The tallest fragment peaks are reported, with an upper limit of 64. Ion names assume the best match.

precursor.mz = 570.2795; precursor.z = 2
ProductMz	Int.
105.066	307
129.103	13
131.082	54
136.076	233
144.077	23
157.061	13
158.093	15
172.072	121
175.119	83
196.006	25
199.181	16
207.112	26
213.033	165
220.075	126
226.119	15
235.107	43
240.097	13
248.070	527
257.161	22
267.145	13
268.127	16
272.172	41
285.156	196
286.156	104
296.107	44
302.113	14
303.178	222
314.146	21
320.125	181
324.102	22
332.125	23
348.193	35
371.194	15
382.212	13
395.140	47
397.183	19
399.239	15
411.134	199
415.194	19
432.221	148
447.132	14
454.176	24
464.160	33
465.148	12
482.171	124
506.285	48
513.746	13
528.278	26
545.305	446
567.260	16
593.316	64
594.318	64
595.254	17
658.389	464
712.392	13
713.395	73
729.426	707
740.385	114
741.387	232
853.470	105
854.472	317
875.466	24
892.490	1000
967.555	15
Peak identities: 136.076 Y immonium, 158.093 y1-17, 175.119 y1, 207.112 internal YA-28, 220.075 a2, 235.107 internal YA, 248.070 b2, 296.107 internal C[Carbamidomethyl]Y-28, 303.178 y2, 324.102 internal C[Carbamidomethyl]Y, 348.193 internal YAI, 371.194 internal IEQ, 395.140 internal C[Carbamidomethyl]YA, 411.134 b3, 415.194 y3-17, 432.221 y3, 454.176 a4, 464.160 b4-18, 482.171 b4, 528.278 y4-17, 545.305 y4, 567.260 a5, 595.254 b5, 658.389 y5, 729.426 y6, 875.466 y7-17, 892.490 y7
Shortlist:
1) SC[Carbamidomethyl]YAIIEQR (prob. 99%)
Molecular formula: C48H78N14O16S; Error: +0.3 ppm; Matched intensity: 65%; Bonds covered: 7 of 8; Taxon: Vibrio cholerae; Neutral mass: 1138.544 Da; Stretches of unproven order: S1-C2
Another precursor seems to contribute: NGIIFSPHPR/2 at m/z 569.31, with 172.072 b2, 272.172 y2, 285.156 b3, 506.285 y4, 593.316 y5, 740.385 y6, 853.470 y7

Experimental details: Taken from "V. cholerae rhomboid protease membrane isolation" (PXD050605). Sample organism: Vibrio cholerae O1 biovar El Tor str. N16961. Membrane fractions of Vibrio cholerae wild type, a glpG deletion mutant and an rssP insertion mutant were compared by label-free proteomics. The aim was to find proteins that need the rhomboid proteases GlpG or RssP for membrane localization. Experimental condition: strain: N16961; material: membrane fraction; fraction: gel band 10. The peptides result from digestion with trypsin. Measurements were performed with Orbitrap Fusion Lumos as the instrument.